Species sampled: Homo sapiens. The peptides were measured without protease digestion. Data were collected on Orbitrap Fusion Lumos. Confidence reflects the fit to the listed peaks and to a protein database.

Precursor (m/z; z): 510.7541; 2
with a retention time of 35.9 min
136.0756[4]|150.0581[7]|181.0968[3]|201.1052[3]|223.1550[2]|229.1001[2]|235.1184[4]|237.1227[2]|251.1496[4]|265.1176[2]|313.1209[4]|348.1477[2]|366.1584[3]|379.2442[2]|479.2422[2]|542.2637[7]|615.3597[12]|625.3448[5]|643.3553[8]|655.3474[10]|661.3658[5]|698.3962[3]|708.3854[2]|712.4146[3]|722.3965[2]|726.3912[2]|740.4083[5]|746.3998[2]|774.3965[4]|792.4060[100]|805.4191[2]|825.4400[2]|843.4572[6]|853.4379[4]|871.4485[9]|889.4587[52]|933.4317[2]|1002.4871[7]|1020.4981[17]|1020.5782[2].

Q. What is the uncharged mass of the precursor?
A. A neutral mass of 1019.494 Da follows from (m/z − 1.00728) × 2.

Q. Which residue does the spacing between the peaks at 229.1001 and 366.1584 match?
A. gap=137.0583; residue=histidine (H); residue mass=137.0589

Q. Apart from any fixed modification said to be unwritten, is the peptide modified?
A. No modifications to list.

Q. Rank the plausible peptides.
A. MPHIKTYM (0.99)

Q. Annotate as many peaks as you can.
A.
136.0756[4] [Imm-Y]|150.0581[7] [y1]|181.0968[3] [none]|201.1052[3] [a2]|223.1550[2] [internal HI-CO]|229.1001[2] [b2]|235.1184[4] [internal PH]|237.1227[2] [internal TY-CO]|251.1496[4] [internal HI]|265.1176[2] [internal TY]|313.1209[4] [y2]|348.1477[2] [b3-H2O]|366.1584[3] [b3]|379.2442[2] [internal HIK]|479.2422[2] [b4]|542.2637[7] [y4]|615.3597[12] [none]|625.3448[5] [none]|643.3553[8] [none]|655.3474[10] [y5]|661.3658[5] [none]|698.3962[3] [none]|708.3854[2] [b6]|712.4146[3] [none]|722.3965[2] [none]|726.3912[2] [none]|740.4083[5] [internal PHIKTY]|746.3998[2] [none]|774.3965[4] [y6-H2O]|792.4060[100] [y6]|805.4191[2] [none]|825.4400[2] [none]|843.4572[6] [a7]|853.4379[4] [b7-H2O]|871.4485[9] [b7]|889.4587[52] [y7]|933.4317[2] [none]|1002.4871[7] [none]|1020.4981[17] [parent]|1020.5782[2] [none].

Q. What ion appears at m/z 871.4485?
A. What appears at m/z 871.4485 is b7, namely the first 7 residues (MPHIKTY), charge 1+.